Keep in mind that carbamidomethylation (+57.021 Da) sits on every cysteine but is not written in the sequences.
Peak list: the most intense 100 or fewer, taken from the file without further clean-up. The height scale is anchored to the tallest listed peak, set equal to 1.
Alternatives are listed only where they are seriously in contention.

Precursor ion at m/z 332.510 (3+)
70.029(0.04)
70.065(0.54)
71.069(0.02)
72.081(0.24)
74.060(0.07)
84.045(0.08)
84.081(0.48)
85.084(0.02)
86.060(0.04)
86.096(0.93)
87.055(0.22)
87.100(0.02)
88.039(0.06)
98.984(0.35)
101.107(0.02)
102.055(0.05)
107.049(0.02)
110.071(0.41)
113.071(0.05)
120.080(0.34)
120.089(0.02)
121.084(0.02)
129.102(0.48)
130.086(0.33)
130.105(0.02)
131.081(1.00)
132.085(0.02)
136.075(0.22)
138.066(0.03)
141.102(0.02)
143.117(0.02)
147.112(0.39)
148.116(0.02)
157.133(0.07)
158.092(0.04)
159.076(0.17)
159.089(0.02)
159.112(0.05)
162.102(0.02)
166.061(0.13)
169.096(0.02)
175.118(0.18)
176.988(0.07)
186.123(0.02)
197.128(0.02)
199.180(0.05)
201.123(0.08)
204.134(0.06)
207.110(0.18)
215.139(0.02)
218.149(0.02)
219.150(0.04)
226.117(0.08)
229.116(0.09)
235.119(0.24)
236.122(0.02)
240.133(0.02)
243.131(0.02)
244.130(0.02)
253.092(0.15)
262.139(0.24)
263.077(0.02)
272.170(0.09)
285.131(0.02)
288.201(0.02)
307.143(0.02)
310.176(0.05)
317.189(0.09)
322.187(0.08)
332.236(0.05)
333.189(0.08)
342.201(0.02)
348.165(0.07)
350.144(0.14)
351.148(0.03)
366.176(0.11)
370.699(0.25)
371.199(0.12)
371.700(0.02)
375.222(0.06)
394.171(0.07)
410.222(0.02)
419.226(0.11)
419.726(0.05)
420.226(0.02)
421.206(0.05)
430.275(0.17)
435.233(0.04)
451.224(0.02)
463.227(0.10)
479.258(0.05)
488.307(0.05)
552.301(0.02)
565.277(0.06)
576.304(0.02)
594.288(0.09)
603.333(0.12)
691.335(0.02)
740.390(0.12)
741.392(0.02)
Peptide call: SAPHDLIDK
Probability: 99%
PTMs: none; Elemental formula: C43H70N12O15; Matched intensity: 65%; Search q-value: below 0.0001
Peak identities:
* 131.081 = a2
* 86.096 = imm L/I
* 70.065 = imm P
* 84.081 = imm K-NH3
* 129.102 = y1-H2O
* 110.071 = imm H
* 147.112 = y1
* 130.086 = y1-NH3
* 370.699 = y6 2+
* 262.139 = y2
* 235.119 = int(PH)
* 159.076 = b2
* 253.092 = int(HD)
* 350.144 = int(PHD)
* 371.199 = y6 2+ isotope
* 603.333 = y5
* 740.390 = y6
* 419.226 = y7 2+
* 366.176 = int(HDL)
* 463.227 = int(PHDL)
* 229.116 = int(DL)
* 201.123 = int(DL-CO)
* 74.060 = y1 2+
* 375.222 = y3
* 88.039 = imm D
* 419.726 = y7 2+ isotope
* 479.258 = int(HDLI)
* 488.307 = y4
* 351.148 = int(PHD) isotope
* 132.085 = a2 isotope
* 85.084 = imm K-NH3 isotope
* 130.105 = y1-H2O isotope
* 141.102 = int(AP-CO)
* 741.392 = y6 isotope
* 87.100 = imm L/I isotope
* 244.130 = y2-H2O
* 101.107 = imm K
* 71.069 = imm P isotope
* 169.096 = int(AP)
* 236.122 = int(PH) isotope
* 410.222 = y7-H2O 2+
* 148.116 = y1 isotope
* 371.700 = y6 2+ 2nd isotope
* 420.226 = y7 2+ 2nd isotope
* 342.201 = int(DLI)
* 691.335 = int(PHDLID)

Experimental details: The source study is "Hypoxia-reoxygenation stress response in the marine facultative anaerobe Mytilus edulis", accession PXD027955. Source organism: Mytilus edulis. Sample details: material: digestive gland mitochondria; extract: phosphoprotein enrichment; treatment: normoxic control. Proteolysis: trypsin. Mass spectrometer used: Q Exactive.